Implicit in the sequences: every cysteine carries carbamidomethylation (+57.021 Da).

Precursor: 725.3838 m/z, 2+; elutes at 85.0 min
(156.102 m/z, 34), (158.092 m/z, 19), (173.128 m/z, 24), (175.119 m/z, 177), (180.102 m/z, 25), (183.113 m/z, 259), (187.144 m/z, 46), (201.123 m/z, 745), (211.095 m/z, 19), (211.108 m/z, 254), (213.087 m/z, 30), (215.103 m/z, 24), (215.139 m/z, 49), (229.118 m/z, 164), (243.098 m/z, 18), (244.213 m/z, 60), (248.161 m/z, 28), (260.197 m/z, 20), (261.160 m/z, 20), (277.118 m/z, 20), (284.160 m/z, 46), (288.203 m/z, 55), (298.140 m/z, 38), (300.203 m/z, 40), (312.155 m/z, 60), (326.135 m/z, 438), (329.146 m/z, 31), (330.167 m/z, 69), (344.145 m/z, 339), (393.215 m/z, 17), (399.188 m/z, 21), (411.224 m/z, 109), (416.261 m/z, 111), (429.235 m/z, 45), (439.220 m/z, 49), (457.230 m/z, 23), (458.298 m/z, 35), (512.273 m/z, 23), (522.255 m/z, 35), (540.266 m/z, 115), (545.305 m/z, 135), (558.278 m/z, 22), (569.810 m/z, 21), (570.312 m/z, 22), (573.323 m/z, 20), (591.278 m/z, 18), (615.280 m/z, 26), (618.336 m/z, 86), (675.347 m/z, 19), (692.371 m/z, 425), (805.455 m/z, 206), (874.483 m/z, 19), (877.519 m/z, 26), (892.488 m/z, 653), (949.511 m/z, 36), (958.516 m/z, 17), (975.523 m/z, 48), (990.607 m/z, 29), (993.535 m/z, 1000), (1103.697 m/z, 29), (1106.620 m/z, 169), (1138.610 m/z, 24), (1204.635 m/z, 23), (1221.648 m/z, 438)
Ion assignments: 158.092 (y1-NH3); 175.119 (y1); 187.144 (IT-CO internal); 201.123 (a2); 211.108 (b2-H2O); 215.103 (VD internal); 215.139 (IT internal); 229.118 (b2); 261.160 (LF internal); 277.118 (FE internal); 288.203 (y2); 312.155 (DIT-H2O internal); 326.135 (b3-H2O); 330.167 (DIT internal); 344.145 (b3); 416.261 (y3); 429.235 (a4); 439.220 (b4-H2O); 457.230 (b4); 540.266 (b5-H2O); 545.305 (y4); 558.278 (b5); 675.347 (y5-NH3); 692.371 (y5); 805.455 (y6); 874.483 (y7-H2O); 892.488 (y7); 975.523 (y8-H2O); 993.535 (y8); 1106.620 (y9); 1221.648 (y10)
Rank 1: EVDITSLFEQIR
Confidence: 99%
Protein: Long chain 3-ketoacyl-CoA thiolase (EHI_074170, C4M306); Protein positions: 450-461; Taxon: Entamoeba histolytica; Neutral mass: 1448.753 Da

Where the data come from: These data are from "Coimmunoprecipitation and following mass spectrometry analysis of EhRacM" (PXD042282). Organism: Entamoeba histolytica HM-1:IMSS. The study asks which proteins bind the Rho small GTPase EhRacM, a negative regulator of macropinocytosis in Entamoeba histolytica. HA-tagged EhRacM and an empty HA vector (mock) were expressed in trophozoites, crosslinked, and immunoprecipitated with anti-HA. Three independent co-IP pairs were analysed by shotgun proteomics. Sample conditions: strain: HM-1:IMSS; material: trophozoites; genotype: HA-EhRacM overexpression; treatment: DSP crosslinking; medium: BIS medium; extract: anti-HA co-immunoprecipitation eluate. The digesting enzyme was trypsin. Spectra were acquired on Orbitrap Fusion Lumos.